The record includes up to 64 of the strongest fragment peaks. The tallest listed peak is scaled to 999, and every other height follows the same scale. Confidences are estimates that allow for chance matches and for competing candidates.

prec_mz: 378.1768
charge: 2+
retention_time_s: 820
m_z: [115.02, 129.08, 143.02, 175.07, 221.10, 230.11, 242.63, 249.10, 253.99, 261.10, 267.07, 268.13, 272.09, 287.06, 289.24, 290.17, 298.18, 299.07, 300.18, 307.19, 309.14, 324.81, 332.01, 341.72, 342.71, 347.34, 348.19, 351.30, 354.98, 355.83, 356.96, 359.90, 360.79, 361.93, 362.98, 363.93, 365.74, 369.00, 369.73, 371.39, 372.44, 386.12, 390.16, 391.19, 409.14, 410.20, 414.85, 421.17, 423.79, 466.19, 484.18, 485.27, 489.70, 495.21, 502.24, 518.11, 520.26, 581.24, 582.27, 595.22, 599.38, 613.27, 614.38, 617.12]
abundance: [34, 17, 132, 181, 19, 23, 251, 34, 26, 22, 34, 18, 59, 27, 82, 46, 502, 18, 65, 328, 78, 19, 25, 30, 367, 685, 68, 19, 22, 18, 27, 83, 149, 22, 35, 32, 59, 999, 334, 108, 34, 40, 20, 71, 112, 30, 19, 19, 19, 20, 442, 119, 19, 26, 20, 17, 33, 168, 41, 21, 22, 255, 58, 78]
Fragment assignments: 115.02 a2; 143.02 b2; 175.07 y1; 242.63 y4(2+); 253.99 b3-18; 307.19 y5(2+); 342.71 y6(2+); 369.00 parent-18(2+); 391.19 b4-18; 409.14 b4; 410.20 b4 13C; 484.18 y4; 485.27 y4 13C; 581.24 b6; 582.27 b6 13C; 595.22 y5-18; 613.27 y5; 614.38 y5 13C
Likeliest peptide: AAEHGDR [0.99]
Intensity explained: 53%
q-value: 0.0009
Source protein: Haloalkane dehalogenase 1 (dhmA1, P9WMS3)
Residues: 133-139
Protein's organism: Mycobacterium tuberculosis
Precursor neutral mass: 754.339 Da
Peptide ends: one end was not made by the enzyme
Order taken from the database: G5-D6

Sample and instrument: The sample was obtained from Mycobacterium tuberculosis variant bovis BCG. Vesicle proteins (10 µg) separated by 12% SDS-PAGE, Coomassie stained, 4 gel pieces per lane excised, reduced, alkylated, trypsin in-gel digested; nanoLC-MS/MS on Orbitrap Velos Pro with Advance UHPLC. Conditions of this sample: strain: BCG; material: membrane vesicles; extract: SDS-PAGE in-gel tryptic digest. The protein sample was treated with trypsin for digestion. Data acquired on LTQ Orbitrap Velos Pro. MS2 resolution: low (0.5 m/z tolerance).